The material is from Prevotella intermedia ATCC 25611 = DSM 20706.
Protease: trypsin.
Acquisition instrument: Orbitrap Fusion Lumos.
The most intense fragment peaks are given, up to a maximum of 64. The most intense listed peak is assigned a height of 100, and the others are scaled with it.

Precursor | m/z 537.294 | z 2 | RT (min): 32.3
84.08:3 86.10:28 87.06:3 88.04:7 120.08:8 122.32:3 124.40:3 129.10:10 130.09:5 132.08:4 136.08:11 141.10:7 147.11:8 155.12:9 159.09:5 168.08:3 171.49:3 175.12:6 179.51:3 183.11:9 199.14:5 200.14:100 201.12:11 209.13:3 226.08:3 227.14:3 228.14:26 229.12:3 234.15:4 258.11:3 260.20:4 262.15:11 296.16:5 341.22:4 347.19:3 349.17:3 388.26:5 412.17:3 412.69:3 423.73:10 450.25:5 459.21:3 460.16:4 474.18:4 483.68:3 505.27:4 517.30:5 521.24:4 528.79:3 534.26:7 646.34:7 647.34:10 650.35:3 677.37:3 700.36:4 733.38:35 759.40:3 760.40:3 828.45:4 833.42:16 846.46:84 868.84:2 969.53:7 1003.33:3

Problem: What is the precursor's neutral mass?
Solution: 1072.573 Da = 2 × (m/z − 1.00728).

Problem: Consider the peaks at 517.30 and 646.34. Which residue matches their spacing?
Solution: Gap 129.04: glutamate (E), residue mass 129.04.

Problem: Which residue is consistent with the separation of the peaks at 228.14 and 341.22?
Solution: The two peaks differ by 113.08; this matches leucine or isoleucine (L/I), residue mass 113.08.

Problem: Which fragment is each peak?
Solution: 147.11 is y1; 260.20 is y2; 388.26 is y3; 517.30 is y4; 646.34 is y5; 733.38 is y6; 846.46 is y7; 228.14 is b2; 341.22 is b3; 129.10 is y1-H2O; 130.09 is y1-NH3; 828.45 is y7-H2O; 87.06 is a1; 200.14 is a2; 528.79 is p-NH3++; 183.11 is internal LS-H2O; 201.12 is internal LS; 258.11 is internal EQ; 459.21 is internal LSEE; 474.18 is internal SEEQ; 84.08 is immonium K-NH3; 86.10 is immonium L/I

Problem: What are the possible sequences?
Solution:
1. NILSEEQLK, secure

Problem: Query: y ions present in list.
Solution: y1, y2, y3, y4, y5, y6 and y7.

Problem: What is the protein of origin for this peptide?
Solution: Peptidase M16 (CTM58_01135, A0A2M8TSA9), residues 693 to 701; the same sequence is also encoded elsewhere (other genes: 13).